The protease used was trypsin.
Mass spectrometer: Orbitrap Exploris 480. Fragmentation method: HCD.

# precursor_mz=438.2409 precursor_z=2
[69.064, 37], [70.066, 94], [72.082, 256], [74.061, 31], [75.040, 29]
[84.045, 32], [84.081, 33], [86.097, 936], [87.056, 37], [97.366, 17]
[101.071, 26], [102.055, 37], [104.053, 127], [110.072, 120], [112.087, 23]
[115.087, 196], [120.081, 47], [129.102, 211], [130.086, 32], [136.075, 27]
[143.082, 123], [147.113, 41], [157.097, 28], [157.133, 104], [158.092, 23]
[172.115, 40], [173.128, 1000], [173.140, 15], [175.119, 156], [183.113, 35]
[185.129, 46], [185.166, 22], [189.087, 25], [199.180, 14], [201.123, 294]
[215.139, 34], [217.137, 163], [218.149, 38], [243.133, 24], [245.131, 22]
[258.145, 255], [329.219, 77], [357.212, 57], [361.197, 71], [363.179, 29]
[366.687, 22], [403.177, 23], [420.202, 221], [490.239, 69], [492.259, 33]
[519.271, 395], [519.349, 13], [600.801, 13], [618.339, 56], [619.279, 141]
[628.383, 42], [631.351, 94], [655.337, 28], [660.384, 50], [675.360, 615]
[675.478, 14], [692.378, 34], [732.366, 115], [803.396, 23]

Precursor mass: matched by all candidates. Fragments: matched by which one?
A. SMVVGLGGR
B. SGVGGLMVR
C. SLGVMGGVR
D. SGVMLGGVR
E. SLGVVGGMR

Select E (SLGVVGGMR). b and y ions with a match: 1 for A, 1 for B, 7 for C, 1 for D and 9 for E.

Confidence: 99%
Annotation:
175.119: y1
363.179: y3
420.202: y4
519.271: y5
618.339: y6
675.360: y7
201.123: b2
258.145: b3
357.212: b4
158.092: y1-NH3
403.177: y4-NH3
183.113: b2-H2O
173.128: a2
329.219: a4
129.102: GV-CO internal
157.097: GV internal
72.082: imm. V
86.097: imm. L/I
104.053: imm. M
112.087: imm. R-NH3